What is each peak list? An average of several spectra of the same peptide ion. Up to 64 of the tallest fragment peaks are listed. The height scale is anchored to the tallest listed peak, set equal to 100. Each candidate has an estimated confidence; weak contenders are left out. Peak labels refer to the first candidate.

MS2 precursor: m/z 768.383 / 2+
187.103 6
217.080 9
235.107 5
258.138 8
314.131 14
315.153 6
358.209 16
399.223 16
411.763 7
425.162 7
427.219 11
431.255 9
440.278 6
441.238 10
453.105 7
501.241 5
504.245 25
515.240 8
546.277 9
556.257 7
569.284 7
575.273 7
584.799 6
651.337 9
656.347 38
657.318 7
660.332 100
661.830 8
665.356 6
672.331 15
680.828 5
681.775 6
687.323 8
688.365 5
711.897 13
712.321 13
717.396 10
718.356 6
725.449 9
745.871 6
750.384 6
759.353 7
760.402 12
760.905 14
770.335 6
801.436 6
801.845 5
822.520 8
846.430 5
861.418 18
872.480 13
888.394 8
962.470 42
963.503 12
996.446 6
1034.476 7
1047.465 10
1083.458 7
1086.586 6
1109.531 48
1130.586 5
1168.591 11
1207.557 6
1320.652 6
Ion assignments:
y12++ 660.332
y10 1109.531
y9 962.470
y8 861.418
int. PIF 358.209
a4 399.223
b3 314.131
b4 427.219
y5 546.277
y12-H2O++ 651.337
y4 431.255
b2 217.080
b5-H2O 556.257
b6-H2O 657.318
p-H2O++ 759.353
What it could be:
1. SEPIFTSEVDNGLK: firm, 99%
Mods: none
Chemical formula: C67H106N16O25
Calculated mass: 1534.7515 Da

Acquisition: Sampled organism(s): Zea mays. Which fragmentation method? CID.